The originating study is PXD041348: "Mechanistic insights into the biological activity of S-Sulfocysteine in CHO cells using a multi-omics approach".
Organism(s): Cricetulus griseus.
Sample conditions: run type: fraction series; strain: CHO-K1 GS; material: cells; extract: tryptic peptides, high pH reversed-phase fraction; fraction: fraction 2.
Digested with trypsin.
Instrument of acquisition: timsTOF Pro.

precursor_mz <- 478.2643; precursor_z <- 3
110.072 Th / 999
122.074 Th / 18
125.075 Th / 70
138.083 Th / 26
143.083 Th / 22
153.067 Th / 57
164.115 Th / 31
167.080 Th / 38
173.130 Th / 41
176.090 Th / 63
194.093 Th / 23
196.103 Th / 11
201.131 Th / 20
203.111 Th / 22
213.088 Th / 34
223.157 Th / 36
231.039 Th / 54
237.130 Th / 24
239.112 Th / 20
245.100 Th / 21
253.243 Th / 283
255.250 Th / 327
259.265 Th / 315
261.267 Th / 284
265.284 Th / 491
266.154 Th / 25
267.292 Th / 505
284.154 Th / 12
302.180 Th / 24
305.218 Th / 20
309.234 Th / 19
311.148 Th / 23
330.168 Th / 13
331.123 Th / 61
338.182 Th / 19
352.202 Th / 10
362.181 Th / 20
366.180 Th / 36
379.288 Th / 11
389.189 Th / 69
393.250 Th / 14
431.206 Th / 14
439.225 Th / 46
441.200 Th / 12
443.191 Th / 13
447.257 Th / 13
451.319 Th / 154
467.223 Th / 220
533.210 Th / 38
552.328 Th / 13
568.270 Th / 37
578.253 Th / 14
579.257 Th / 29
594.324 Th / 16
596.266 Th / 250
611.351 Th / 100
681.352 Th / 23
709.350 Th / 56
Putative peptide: (+42.01)-STVHEILC(+57.02)K(+304.21), 99%
Modified residues: acetylation on the N-terminus, carbamidomethylation on C8 and a TMTpro tag on K9; Chemical formula: C56[13C]7H106N14[15N]2O19S; Error: -0.4 ppm; Bond coverage: 6 of 8; Observed mass: 1431.771 Da
Ion assignments: 451.319 is y1, 611.351 is y2, 330.168 is b3, 467.223 is b4, 596.266 is b5, 709.350 is b6, 594.324 is y2-NH3, 213.088 is b2-H2O, 578.253 is b5-H2O, 568.270 is a5, 681.352 is a6, 338.182 is internal TVH, 110.072 is immonium H